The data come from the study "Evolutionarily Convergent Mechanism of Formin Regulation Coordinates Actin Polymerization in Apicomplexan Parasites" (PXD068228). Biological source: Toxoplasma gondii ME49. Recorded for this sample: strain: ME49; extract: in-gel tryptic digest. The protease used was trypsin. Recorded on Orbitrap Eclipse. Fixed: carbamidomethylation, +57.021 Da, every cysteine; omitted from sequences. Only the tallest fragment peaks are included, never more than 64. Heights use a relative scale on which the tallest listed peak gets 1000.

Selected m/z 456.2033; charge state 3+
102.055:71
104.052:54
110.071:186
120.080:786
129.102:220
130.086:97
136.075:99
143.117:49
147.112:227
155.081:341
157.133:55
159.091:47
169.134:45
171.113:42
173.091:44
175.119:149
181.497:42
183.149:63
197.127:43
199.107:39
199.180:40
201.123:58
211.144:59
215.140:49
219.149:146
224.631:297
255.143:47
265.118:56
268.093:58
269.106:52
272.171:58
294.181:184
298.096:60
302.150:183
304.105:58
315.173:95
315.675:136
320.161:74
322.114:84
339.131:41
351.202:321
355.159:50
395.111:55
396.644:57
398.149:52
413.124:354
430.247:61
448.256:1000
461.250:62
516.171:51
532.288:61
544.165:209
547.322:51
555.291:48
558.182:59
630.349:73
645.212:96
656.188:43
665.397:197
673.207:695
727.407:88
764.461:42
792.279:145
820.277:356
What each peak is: 147.112 = y1 +K, 294.181 = y2 +F, 351.202 = y3 +G, 448.256 = y4 +P, 224.631 = y4++, 547.322 = y5 +V, 413.124 = b3 +DCH, 544.165 = b4 +M, 673.207 = b5 +E, 820.277 = b6 +F, 129.102 = y1-H2O, 130.086 = y1-NH3, 430.247 = y4-H2O, 395.111 = b3-H2O, 516.171 = a4, 645.212 = a5, 792.279 = a6, 155.081 = internal PG, 169.134 = internal VP-CO, 197.127 = internal VP, 269.106 = internal HM, 298.096 = internal CH, 302.150 = internal PGF, 398.149 = internal HME, 558.182 = internal CHME, 102.055 = immonium E, 104.052 = immonium M, 110.071 = immonium H, 120.080 = immonium F
Call: DCHMEFVPGFK, confident, 99%
Mods: only the fixed ones | Monoisotopic mass: 1365.5846 Da | Error: +2.6 ppm | Matched intensity: 72% | Bonds covered: 8 of 10 | Protein match: Glycerophosphodiester phosphodiesterase family protein (TGME49_256090, S8F6R9) | Location: 136-146 | Organism: Toxoplasma gondii | Neutral mass: 1365.588 Da | Order taken from the database: D1-H3